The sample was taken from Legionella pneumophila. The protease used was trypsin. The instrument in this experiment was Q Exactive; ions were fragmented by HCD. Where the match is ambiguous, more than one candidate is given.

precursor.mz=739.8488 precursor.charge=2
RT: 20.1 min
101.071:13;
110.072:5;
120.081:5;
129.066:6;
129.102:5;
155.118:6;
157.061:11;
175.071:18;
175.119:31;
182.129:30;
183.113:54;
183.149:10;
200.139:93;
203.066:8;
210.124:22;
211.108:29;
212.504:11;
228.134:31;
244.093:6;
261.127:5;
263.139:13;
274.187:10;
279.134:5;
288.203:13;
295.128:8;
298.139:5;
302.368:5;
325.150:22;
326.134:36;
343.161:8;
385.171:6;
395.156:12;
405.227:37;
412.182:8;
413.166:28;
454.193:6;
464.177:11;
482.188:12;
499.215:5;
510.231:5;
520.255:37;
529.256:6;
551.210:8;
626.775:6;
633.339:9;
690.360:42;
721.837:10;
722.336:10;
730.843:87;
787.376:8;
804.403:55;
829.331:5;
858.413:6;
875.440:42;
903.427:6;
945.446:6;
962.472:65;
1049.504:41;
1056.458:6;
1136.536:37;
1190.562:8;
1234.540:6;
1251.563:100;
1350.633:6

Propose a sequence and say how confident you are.
1. QVDSSSANGIDMVR (prob. 0.99)

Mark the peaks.
101.071 → a1
157.061 → int SS-H2O
175.071 → int SS
175.119 → y1
200.139 → a2
203.066 → int DS
210.124 → b2-H2O
211.108 → b2-NH3
228.134 → b2
274.187 → y2
325.150 → b3-H2O
326.134 → b3-NH3
343.161 → b3
405.227 → y3
412.182 → b4-H2O
413.166 → b4-NH3
499.215 → b5-H2O
520.255 → y4
633.339 → y5
690.360 → y6
730.843 → parent-H2O++
787.376 → y7-NH3
804.403 → y7
829.331 → b9-NH3
858.413 → y8-NH3
875.440 → y8
945.446 → y9-NH3
962.472 → y9
1049.504 → y10
1056.458 → b11-H2O
1136.536 → y11
1234.540 → y12-NH3
1251.563 → y12
1350.633 → y13

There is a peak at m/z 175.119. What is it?
Ion: y1. m/z: 175.119. Corresponds to the last residue (R), charge 1+.

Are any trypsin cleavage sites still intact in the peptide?
It has none.

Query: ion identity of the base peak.
m/z 1251.563 = y12; the last 12 residues (DSSSANGIDMVR), charge 1+.

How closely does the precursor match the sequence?
The calculated value is m/z 739.8488, and the resulting error is 0.0 ppm.